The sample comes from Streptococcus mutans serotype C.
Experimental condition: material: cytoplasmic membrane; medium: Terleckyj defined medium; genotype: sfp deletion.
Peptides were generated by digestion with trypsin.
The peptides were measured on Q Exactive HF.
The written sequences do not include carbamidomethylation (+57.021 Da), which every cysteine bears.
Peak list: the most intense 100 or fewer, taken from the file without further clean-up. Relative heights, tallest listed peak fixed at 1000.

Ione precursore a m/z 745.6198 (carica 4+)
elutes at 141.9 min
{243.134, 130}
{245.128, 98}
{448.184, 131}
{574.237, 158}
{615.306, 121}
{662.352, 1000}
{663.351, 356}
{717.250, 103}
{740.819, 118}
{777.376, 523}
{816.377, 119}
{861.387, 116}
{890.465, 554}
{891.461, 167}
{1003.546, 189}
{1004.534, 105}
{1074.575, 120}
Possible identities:
1. MGSTAVDMIKNDSELELAALLDPFAAEK, probability 0.90
PTMs: none
Elemental formula: C129H211N31O45S2
Explained intensity: 82%
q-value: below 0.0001
Species: Streptococcus mutans
Order not fixed by the main ion series: M1-A5, V6-E16, L17-A18, P23-K28
Fragment assignments: y6 at 662.352, y7 at 777.376, y8 at 890.465, y9 at 1003.546, y10 at 1074.575, b5 at 448.184, b16²⁺ at 861.387, int EL at 243.134, int PF at 245.128, y6+i at 663.351, y8+i at 891.461